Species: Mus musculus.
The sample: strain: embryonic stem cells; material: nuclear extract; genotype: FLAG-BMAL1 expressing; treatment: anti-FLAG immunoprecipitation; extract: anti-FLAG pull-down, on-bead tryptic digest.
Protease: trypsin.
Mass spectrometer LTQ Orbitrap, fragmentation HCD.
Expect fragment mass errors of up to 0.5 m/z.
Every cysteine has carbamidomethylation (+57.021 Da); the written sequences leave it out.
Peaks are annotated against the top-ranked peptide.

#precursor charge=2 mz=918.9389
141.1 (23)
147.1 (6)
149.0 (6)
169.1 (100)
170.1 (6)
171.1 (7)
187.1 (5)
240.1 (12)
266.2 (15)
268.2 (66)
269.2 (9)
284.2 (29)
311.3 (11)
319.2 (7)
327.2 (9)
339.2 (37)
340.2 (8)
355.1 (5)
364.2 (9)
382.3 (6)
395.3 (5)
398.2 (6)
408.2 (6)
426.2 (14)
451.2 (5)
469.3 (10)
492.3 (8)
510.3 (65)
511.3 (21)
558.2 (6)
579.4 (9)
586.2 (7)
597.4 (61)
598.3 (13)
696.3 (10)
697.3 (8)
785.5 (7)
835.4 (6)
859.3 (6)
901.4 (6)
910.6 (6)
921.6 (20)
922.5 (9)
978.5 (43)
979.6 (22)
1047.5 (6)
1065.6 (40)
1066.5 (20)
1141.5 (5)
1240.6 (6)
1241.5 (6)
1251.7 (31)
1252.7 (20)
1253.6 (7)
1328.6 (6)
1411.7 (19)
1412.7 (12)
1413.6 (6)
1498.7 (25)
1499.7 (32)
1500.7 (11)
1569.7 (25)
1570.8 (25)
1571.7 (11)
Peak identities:
147.1,y1+
284.2,y2+
510.3,y4+
597.4,y5+
696.3,y6+
921.6,y8+
978.5,y9+
1065.6,y10+
1251.7,y11+
1411.7,y12+
1498.7,y13+
1569.7,y14+
785.5,y14++
169.1,b2+
268.2,b3+
339.2,b4+
426.2,b5+
586.2,b6+
859.3,b8+
1141.5,b11+
1240.6,b12+
266.2,y2-H2O+
395.3,y3-H2O+
492.3,y4-H2O+
579.4,y5-H2O+
1047.5,y10-H2O+
408.2,b5-H2O+
141.1,a2+
240.1,a3+
311.3,a4+
398.2,a5+
558.2,a6+
511.3,y4+ iso1
598.3,y5+ iso1
922.5,y8+ iso1
979.6,y9+ iso1
1066.5,y10+ iso1
1252.7,y11+ iso1
1412.7,y12+ iso1
1570.8,y14+ iso1
Candidates:
  PAVASCWSGPQVSPEHK	near certain
Modifications: only the fixed ones
Precursor error: +0.4 ppm
Cleavages seen: 13 of 16
Protein match: Serine/arginine repetitive matrix protein 2 (Srrm2, Q8BTI8)
Location: 1257-1273
Protein's organism: Mus musculus
Peptide ends: one end was not made by the enzyme
Order taken from the database: P1-A2, P10-Q11, P14-E15